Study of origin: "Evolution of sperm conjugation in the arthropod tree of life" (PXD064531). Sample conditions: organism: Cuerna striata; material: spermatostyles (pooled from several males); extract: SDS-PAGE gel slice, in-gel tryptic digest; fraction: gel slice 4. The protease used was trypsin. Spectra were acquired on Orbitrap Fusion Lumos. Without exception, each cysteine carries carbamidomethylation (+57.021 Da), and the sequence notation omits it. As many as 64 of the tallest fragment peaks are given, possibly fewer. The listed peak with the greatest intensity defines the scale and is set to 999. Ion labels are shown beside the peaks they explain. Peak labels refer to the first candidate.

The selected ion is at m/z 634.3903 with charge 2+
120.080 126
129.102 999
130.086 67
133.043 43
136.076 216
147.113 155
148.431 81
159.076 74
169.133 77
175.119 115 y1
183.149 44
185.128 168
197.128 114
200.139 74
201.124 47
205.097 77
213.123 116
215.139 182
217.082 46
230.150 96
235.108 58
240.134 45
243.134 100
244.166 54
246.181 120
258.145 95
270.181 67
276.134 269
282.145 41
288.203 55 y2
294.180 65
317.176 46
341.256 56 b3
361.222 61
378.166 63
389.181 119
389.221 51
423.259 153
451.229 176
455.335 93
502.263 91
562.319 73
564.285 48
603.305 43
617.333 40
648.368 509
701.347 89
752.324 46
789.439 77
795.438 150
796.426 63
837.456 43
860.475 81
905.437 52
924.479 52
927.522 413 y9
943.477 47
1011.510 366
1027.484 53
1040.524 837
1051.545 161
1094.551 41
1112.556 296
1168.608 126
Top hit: VKLPAVVSADLR 0.90
Modifications: none
Formula: C57H102N16O16
Calculated mass: 1266.7660 Da
Precursor error: +0.1 ppm
Share of listed intensity explained: 8%
Bonds covered: 3 of 11
Protein: Electron transfer flavoprotein subunit beta (g.14212, A0A1B6F3Z7)
Location: 173-184